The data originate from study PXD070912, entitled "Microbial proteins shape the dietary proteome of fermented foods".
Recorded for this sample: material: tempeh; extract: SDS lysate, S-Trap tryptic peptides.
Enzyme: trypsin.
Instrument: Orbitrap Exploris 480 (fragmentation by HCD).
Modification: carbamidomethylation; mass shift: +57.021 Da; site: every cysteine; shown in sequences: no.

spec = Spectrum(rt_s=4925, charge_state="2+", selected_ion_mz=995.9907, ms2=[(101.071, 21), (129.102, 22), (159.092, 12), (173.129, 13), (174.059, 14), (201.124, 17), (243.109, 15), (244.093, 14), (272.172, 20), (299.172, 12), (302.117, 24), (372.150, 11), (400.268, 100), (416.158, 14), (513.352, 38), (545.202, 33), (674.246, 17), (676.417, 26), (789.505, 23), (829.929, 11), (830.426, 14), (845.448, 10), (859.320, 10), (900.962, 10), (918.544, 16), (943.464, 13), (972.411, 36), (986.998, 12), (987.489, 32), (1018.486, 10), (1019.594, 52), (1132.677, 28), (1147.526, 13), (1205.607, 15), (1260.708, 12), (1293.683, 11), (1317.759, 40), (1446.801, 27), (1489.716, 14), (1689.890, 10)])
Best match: (ac)-MQNEEGQITELYIPRK [highly likely]
Modifications: acetylation on the N-terminus; Elemental formula: C86H139N23O29S; Monoisotopic mass: 1989.9830 Da; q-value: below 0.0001; Neutral mass: 1989.967 Da
Peaks accounted for: imm(Q) = 101.071 | y1-H2O+ = 129.102 | b1+ = 174.059 | internal QN = 243.109 | internal NE = 244.093 | internal GQI = 299.172 | b2+ = 302.117 | internal QNE = 372.150 | y3+ = 400.268 | b3+ = 416.158 | y4+ = 513.352 | b4+ = 545.202 | b5+ = 674.246 | y5+ = 676.417 | y6+ = 789.505 | y14++ = 845.448 | b7+ = 859.320 | y15-NH3++ = 900.962 | y7+ = 918.544 | b8+ = 972.411 | precursor-H2O++ = 986.998 | precursor-NH3++ = 987.489 | y8+ = 1019.594 | y9+ = 1132.677 | y11+ = 1317.759 | y12+ = 1446.801 | y14+ = 1689.890